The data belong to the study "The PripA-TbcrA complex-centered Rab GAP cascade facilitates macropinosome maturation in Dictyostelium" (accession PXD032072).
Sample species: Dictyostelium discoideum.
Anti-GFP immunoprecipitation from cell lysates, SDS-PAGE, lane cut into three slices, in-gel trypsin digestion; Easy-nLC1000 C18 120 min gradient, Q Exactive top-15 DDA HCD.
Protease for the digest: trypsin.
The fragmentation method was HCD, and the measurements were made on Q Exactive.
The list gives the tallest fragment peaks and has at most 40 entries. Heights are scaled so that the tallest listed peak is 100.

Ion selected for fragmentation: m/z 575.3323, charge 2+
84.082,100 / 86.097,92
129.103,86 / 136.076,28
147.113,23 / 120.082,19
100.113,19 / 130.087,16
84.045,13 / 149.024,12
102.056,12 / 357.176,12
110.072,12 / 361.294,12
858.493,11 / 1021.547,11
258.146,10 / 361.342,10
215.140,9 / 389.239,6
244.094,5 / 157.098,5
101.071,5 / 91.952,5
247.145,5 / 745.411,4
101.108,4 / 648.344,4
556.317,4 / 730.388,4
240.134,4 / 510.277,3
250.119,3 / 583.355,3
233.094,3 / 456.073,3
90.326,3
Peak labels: 84.045: imm. E-H2O, 84.082: imm. K-NH3, 86.097: imm. L/I, 101.108: a1, 102.056: imm. E, 129.103: y1-H2O, 130.087: y1-NH3, 136.076: imm. Y, 147.113: y1, 258.146: y2-H2O, 357.176: int. INE, 389.239: y3, 648.344: b5, 745.411: y6, 858.493: y7, 1021.547: y8
Candidate sequences: {"KYINELLEK": 0.98}
Mods: none | Calculated mass: 1148.6441 Da | Precursor error: +5.1 ppm | Bonds covered: 6 of 8 | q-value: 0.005 | Protein's organism: Dictyostelium discoideum | Cleavage: one end was not made by the enzyme